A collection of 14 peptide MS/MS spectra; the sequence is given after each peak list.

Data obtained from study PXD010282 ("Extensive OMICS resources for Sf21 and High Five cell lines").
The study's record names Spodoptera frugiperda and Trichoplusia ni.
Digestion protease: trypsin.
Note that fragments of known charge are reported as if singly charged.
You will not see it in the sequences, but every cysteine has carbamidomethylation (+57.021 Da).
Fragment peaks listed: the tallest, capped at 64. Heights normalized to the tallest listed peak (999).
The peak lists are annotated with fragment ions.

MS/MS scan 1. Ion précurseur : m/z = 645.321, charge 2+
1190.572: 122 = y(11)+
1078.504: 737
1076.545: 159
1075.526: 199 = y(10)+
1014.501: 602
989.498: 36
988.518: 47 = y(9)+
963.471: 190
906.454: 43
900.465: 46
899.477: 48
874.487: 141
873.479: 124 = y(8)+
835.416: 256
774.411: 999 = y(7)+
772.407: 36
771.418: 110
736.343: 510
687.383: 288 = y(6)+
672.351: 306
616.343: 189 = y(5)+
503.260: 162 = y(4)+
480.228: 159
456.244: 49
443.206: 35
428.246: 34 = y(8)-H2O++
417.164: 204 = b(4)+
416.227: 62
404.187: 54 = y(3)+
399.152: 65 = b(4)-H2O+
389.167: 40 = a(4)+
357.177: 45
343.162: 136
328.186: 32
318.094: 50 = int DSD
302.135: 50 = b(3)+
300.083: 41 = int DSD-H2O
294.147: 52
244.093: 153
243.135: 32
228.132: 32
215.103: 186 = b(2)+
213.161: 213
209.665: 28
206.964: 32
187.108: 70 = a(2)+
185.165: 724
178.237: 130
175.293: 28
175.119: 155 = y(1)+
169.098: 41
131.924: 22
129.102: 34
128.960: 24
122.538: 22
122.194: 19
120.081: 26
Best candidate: VDSDVSAIVNDR
Probability correct: 99%
Could also be: none found
Calculated mass: 1288.6259 Da; Protein's organism: Trichoplusia ni; Order taken from the database: N10-D11

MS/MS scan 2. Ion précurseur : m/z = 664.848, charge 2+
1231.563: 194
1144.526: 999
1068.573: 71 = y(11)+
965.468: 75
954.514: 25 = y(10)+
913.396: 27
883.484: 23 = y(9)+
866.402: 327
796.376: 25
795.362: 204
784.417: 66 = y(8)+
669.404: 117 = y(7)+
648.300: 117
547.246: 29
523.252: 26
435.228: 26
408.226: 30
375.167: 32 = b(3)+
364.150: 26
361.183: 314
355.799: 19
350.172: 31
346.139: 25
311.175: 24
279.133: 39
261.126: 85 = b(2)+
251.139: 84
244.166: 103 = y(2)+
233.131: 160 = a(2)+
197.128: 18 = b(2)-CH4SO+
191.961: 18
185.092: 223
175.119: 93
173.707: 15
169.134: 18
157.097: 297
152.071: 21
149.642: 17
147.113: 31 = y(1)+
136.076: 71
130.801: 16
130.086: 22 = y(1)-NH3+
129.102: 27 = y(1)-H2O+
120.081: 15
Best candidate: M(+15.99)LNAVDPAASVPK
Probability correct: 99%
Could also be: none found
Calculated mass: 1327.6806 Da; Protein's organism: Trichoplusia ni; Order taken from the database: M1-L2, P7-V11

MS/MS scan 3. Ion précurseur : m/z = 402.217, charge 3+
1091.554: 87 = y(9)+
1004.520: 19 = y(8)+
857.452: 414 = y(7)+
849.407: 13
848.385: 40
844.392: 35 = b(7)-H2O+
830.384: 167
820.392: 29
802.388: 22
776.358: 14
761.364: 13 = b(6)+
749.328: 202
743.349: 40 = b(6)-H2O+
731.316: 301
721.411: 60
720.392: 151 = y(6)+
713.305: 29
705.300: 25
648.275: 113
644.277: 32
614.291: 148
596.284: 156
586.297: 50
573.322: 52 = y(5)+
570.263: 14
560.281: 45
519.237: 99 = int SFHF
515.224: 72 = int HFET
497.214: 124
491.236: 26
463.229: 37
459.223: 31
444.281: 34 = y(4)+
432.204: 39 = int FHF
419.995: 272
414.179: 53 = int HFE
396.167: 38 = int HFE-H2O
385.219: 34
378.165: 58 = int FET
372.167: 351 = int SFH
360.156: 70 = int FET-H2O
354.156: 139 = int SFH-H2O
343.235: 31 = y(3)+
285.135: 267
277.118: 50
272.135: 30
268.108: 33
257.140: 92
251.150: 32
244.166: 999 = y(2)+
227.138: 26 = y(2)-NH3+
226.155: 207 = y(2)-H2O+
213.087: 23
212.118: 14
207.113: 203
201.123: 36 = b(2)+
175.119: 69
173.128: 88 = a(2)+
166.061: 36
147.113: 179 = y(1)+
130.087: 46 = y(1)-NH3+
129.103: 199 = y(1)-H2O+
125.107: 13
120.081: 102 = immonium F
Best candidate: LSFHFETVPK
Probability correct: 99%
Could also be: none found
Calculated mass: 1203.6288 Da; Order taken from the database: none

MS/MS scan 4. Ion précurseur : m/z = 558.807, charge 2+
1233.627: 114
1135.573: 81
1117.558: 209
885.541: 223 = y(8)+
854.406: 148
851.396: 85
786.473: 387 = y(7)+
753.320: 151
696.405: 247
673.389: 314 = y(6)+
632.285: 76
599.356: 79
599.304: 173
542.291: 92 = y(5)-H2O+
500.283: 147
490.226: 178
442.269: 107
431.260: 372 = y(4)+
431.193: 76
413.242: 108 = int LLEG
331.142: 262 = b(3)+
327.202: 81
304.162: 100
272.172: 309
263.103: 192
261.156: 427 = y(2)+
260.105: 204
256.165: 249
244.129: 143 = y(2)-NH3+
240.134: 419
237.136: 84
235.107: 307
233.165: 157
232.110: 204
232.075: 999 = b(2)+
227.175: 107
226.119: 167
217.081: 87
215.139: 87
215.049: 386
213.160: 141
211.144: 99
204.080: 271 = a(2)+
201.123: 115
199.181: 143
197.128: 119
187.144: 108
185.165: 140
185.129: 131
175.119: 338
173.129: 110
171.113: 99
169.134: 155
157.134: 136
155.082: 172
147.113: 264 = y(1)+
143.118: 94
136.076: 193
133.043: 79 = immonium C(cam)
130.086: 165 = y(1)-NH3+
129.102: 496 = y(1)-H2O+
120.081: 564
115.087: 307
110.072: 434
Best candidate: ACVLLEGLNK
Probability correct: 99%
Could also be: none found
Calculated mass: 1115.6009 Da; Order taken from the database: A1-C2, L5-E6, G7-L8

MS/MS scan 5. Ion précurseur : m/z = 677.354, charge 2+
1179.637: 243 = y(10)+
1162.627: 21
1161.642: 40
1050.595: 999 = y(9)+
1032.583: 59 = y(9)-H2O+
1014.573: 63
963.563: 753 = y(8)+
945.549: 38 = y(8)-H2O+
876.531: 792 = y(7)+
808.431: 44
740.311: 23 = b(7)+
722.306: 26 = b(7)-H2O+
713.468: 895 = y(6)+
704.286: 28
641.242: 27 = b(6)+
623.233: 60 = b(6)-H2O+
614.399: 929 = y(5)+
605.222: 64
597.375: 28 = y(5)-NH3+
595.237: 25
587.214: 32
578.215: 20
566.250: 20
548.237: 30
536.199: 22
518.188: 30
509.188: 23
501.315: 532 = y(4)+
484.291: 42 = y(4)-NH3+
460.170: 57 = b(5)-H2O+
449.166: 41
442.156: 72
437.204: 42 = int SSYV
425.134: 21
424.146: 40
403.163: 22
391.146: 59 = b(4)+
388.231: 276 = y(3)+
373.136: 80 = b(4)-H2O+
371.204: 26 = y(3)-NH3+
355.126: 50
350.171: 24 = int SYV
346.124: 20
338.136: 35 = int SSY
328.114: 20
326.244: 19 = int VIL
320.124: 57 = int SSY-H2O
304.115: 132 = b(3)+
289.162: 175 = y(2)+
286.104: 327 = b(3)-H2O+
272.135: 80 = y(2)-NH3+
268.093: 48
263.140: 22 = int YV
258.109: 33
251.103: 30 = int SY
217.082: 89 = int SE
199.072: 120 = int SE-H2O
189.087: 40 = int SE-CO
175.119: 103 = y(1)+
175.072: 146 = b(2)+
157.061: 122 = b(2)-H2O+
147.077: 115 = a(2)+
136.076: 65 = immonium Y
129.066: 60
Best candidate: SSESSYVILVNR
Probability correct: 99%
Could also be: none found
Calculated mass: 1352.6936 Da; Protein's organism: Trichoplusia ni; Order taken from the database: none

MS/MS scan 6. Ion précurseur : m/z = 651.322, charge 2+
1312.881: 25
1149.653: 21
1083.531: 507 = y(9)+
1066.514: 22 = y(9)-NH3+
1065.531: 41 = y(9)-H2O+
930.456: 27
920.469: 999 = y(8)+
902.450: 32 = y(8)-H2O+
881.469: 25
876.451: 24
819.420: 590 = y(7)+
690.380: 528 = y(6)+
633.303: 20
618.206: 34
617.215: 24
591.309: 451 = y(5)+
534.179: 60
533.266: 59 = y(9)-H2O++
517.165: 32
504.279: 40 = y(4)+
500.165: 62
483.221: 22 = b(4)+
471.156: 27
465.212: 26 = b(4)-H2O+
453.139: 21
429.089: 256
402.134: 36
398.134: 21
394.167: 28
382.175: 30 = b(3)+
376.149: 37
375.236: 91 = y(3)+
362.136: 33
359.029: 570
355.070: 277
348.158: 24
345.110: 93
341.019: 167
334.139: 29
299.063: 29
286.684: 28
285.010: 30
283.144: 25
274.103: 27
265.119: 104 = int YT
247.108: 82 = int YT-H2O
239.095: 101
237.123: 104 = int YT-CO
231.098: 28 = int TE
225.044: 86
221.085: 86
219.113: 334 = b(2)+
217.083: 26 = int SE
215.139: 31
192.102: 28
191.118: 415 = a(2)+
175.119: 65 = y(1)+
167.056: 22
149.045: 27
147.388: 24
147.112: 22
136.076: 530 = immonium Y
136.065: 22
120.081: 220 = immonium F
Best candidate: AFYTEVSELSR
Probability correct: 99%
Could also be: none found
Calculated mass: 1300.6299 Da; Order taken from the database: A1-F2, L9-S10

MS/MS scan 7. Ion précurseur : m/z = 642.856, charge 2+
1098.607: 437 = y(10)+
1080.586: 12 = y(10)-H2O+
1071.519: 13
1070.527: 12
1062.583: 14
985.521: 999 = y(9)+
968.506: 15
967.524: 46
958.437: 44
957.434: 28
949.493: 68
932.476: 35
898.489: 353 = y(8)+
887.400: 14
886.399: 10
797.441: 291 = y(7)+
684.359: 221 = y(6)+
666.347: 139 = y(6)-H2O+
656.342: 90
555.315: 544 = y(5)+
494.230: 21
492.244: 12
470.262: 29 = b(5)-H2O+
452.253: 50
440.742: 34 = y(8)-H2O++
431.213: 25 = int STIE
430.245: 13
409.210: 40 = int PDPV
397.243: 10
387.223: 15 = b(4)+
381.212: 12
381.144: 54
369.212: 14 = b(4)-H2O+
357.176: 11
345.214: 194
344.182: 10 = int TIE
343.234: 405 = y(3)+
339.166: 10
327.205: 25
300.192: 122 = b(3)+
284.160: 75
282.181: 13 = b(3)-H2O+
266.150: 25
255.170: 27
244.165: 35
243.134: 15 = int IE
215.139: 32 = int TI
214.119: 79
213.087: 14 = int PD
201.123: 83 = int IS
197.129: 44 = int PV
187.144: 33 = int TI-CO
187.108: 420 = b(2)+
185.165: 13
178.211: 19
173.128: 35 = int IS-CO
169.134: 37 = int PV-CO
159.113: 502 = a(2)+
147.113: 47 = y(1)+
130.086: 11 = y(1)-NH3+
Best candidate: SVISTIEPDPVK
Probability correct: 99%
Could also be: none found
Calculated mass: 1283.6973 Da; Order taken from the database: S1-V2, P8-D9, P10-V11

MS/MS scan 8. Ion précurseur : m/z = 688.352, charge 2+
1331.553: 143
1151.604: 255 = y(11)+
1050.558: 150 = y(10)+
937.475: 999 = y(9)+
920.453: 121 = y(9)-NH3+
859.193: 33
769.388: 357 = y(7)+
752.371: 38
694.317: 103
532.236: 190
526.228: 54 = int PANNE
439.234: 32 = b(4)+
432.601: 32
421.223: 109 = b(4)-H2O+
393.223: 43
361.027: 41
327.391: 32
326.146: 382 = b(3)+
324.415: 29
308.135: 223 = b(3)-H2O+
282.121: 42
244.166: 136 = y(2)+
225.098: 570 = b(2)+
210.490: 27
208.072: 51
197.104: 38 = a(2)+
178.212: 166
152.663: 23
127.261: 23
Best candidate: SHTLPAPANNEPK
Probability correct: 90%
Could also be: none found
Calculated mass: 1374.6892 Da; Protein's organism: Trichoplusia ni; Order taken from the database: S1-H2, P5-A6, P7-E11, P12-K13

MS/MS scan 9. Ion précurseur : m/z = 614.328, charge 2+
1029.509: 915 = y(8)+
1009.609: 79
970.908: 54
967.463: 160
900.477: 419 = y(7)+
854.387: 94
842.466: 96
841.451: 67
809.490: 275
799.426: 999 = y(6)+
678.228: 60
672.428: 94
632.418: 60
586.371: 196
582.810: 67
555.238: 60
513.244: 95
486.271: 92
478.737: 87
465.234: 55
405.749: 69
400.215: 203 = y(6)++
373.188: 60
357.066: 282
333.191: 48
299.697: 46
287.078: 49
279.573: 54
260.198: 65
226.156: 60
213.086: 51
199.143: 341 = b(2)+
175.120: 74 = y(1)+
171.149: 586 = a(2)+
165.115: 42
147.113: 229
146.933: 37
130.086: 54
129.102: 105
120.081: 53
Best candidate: VVETPNVQWR
Probability correct: 90%
Could also be: none found
Calculated mass: 1226.6408 Da; Protein's organism: Trichoplusia ni; Order taken from the database: P5-W9

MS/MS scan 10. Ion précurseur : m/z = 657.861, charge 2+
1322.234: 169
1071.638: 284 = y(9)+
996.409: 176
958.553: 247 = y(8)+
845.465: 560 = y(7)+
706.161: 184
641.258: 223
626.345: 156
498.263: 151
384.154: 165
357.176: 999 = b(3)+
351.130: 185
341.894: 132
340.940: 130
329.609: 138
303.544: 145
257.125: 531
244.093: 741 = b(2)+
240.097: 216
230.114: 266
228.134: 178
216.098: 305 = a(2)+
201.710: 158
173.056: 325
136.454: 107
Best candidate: NELIEDVELLK
Probability correct: 90%
Could also be: none found
Calculated mass: 1313.7078 Da; Order taken from the database: N1-E2, E5-K11

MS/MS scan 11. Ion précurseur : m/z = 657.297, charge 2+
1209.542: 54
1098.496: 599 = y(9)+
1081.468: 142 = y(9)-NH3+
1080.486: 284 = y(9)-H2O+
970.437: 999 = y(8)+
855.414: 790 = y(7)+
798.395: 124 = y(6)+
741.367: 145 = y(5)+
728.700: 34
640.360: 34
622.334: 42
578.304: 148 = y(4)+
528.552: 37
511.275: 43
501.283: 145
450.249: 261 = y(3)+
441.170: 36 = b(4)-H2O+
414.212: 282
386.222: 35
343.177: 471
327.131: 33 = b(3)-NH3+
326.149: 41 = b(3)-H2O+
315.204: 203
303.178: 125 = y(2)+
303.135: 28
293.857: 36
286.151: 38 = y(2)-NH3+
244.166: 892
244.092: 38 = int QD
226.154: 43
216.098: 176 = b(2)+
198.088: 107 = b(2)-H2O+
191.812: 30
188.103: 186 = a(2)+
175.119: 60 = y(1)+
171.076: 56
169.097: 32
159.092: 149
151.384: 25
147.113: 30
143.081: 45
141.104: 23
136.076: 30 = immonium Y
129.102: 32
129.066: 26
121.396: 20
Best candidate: NTQDGGYQFQR
Probability correct: 99%
Could also be: none found
Calculated mass: 1312.5796 Da; Protein's organism: Trichoplusia ni; Order taken from the database: N1-T2

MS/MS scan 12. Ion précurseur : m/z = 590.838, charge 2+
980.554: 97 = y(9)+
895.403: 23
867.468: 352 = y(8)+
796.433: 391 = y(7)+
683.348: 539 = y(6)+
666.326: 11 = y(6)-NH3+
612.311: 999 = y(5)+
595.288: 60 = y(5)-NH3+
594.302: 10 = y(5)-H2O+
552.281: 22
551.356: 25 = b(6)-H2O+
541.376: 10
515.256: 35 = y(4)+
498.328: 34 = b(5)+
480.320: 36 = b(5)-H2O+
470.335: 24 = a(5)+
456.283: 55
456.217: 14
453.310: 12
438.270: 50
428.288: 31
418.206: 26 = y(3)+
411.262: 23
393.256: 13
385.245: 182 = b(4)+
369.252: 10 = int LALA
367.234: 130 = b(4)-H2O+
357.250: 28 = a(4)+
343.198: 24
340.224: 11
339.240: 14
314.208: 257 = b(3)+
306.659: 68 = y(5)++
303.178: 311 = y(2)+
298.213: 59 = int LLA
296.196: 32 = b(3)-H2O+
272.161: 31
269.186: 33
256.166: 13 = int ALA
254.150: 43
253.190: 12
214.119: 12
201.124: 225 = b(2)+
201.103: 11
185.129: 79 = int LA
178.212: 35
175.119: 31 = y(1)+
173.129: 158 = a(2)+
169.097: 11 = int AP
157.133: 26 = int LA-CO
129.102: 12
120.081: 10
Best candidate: SLLALAPPDQR
Probability correct: 99%
Could also be: none found
Calculated mass: 1179.6612 Da; Order taken from the database: S1-L2

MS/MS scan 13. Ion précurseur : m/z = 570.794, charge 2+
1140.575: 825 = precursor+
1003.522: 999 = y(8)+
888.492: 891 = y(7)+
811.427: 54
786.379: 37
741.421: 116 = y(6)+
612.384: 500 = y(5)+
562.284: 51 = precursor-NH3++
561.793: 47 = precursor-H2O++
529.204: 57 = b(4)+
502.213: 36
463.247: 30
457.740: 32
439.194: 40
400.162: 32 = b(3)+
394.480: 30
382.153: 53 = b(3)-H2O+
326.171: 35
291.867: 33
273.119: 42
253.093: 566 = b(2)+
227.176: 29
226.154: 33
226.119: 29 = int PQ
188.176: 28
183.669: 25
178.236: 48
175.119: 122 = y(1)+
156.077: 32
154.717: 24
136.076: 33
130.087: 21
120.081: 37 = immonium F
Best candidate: HDFEPQVIR
Probability correct: 99%
Could also be: none found
Calculated mass: 1139.5724 Da; Protein's organism: Trichoplusia ni; Order taken from the database: P5-I8

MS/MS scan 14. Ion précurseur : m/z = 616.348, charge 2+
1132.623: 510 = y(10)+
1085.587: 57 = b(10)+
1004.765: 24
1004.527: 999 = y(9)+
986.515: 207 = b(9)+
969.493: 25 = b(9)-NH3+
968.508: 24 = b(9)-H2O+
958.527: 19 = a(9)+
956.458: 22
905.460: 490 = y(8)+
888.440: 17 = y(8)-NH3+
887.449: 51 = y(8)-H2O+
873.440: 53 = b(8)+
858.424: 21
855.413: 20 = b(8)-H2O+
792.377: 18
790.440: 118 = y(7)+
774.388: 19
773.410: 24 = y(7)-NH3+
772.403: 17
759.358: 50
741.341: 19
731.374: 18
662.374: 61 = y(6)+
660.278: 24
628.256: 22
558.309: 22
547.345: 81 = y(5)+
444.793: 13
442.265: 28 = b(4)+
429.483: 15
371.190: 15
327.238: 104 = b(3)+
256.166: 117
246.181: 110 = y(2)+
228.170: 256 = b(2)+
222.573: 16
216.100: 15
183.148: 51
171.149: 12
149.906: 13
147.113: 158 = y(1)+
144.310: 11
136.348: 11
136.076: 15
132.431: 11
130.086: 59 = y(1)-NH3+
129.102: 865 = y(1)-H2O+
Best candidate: VKVDQDSTLVK
Probability correct: 99%
Could also be: none found
Calculated mass: 1230.6820 Da; Protein's organism: Trichoplusia ni; Order taken from the database: S7-T8